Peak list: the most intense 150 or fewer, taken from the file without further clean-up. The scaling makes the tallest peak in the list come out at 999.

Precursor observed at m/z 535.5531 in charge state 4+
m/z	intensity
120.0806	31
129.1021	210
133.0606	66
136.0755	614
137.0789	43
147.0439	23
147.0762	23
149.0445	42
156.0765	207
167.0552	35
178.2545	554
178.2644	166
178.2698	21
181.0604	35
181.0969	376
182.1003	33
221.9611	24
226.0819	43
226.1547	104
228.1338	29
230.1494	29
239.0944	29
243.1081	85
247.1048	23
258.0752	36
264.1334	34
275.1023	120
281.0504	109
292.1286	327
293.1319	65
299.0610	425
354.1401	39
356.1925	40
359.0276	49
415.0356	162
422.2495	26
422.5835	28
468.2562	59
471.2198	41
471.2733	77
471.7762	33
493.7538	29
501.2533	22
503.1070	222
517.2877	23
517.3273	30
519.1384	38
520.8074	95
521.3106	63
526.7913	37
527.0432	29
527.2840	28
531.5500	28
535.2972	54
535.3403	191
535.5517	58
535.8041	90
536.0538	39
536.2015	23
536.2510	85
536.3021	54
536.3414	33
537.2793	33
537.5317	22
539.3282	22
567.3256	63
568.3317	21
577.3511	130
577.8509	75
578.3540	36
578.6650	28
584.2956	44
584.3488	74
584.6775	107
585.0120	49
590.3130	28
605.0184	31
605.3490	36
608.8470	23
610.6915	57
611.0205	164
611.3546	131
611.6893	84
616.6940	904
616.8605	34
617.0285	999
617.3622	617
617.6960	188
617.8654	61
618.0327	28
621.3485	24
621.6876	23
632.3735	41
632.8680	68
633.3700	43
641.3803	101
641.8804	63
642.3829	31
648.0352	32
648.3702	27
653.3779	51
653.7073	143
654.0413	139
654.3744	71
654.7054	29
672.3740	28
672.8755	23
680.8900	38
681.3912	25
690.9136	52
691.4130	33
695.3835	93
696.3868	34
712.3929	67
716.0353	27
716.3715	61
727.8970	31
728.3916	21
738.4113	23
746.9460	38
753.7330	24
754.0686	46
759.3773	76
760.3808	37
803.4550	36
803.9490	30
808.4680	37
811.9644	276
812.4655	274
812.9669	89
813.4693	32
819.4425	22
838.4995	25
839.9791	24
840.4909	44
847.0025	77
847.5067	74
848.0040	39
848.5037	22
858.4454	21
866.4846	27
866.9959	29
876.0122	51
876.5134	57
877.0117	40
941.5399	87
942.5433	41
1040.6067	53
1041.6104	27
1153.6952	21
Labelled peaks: 156.08 [y1 +H], 243.11 [y2 +S], 356.19 [y3 +L], 471.22 [y4 +D], 712.39 [y6 +KI], 840.49 [y7 +K], 941.54 [y8 +T], 471.27 [y8++], 1040.61 [y9 +V], 520.81 [y9++], 1153.70 [y10 +I], 577.35 [y10++], 641.38 [y11++ +Q], 690.91 [y12++ +V], 811.96 [y15++ +GGQ], 876.01 [y16++ +K], 584.35 [y16+++], 616.69 [y17+++ +P], 292.13 [b2 +YQ], 759.38 [b7], 858.45 [b8 +V], 493.75 [b9++ +Q], 632.37 [y11-H2O++], 632.87 [y11-NH3++], 803.46 [y15-NH3++], 275.10 [b2-NH3], 264.13 [a2], 535.55 [parent++++], 226.15 [int. PK], 228.13 [int. QV], 230.15 [int. TK], 468.26 [int. PKGGQ], 567.33 [int. PKGGQV], 136.08 [Y immonium], 137.08 [Y immonium M+1], 293.13 [b2 M+1], 471.78 [y8++ M+1], 521.31 [y9++ M+1], 535.80 [parent++++ M+1], 536.05 [parent++++ M+2], 536.30 [parent++++ M+3], 568.33 [int. PKGGQV M+1], 577.85 [y10++ M+1], 578.35 [y10++ M+2], 617.03 [y17+++ M+1], 617.36 [y17+++ M+2], 617.70 [y17+++ M+3], 633.37 [y11-NH3++ M+1], 641.88 [y11++ M+1], 642.38 [y11++ M+2], 691.41 [y12++ M+1], 760.38 [b7 M+1], 812.47 [y15++ M+1], 812.97 [y15++ M+2], 813.47 [y15++ M+3], 876.51 [y16++ M+1], 877.01 [y16++ M+2], 942.54 [y8 M+1], 1041.61 [y9 M+1]
Leading candidate: YQPKGGQVQIVTKKIDLSH
Reliability: 0.99
Chemical formula: C96H159N27O28 | Calculated mass: 2138.1848 Da | Error: -0.7 ppm | Intensity explained: 55% | Backbone bonds with an ion: 14 of 18 | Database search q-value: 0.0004 | Protein's organism: Homo sapiens

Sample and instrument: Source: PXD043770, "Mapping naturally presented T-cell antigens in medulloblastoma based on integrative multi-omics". The biological source of the sample is Homo sapiens. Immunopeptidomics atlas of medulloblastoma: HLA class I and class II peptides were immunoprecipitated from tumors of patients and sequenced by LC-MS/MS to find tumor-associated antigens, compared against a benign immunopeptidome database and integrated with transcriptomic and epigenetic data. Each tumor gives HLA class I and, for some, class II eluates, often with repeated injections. The sample: material: brain tumor tissue; clinical group: medulloblastoma; extract: HLA class II immunoprecipitation (Tü39 and L243). Protease: none. Recorded with HCD fragmentation (instrument: Orbitrap Fusion Lumos).